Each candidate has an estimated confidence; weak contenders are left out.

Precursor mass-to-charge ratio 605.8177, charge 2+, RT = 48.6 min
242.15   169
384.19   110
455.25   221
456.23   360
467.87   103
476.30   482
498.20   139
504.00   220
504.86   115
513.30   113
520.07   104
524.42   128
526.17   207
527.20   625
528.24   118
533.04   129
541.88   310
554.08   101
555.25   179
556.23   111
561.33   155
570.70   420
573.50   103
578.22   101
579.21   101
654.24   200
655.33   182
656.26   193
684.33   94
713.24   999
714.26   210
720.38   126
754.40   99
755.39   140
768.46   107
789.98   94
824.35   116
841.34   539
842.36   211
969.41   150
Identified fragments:
456.23  y3
527.20  y4
656.26  y5
713.24  y6
841.34  y7
969.41  y8
541.88  y9++
242.15  b3
498.20  b5
555.25  b6
684.33  b7
755.39  b8
824.35  y7-NH3
476.30  y8-H2O++
528.24  y4 isotope
714.26  y6 isotope
842.36  y7 isotope
Interpretation: GALQQGEAFQR[+6.0201]
Posterior probability: 0.99
Alternatives: none found
Mods: a heavy SILAC label on R11
Chemical formula: C45[13C]6H81N17O17
Theoretical neutral mass: 1209.6198 Da
Precursor mass error: +0.9 ppm
Explained intensity: 60%
From protein: Pre-B-cell leukemia transcription factor-interacting protein 1 (PBXIP1, Q96AQ6)
Taxon: Homo sapiens
Observed mass: 1209.621 Da
Order not shown by the fragments: G1-A2, F9-R11

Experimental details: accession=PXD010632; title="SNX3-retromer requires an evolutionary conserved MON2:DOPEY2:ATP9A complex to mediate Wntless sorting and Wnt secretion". Taxonomy: Homo sapiens. Sample conditions: strain: RPE-1; material: cell lysate; extract: GFP nanotrap immunoprecipitation; silac channels: GFP (light), GFP-SNX3 (medium), GFP-SNX12 (heavy). Digestion was done with trypsin. The measurements used LTQ Orbitrap Velos as the mass spectrometer and CID for fragmentation. Fragments were measured at unit resolution, so match them within 0.5 m/z.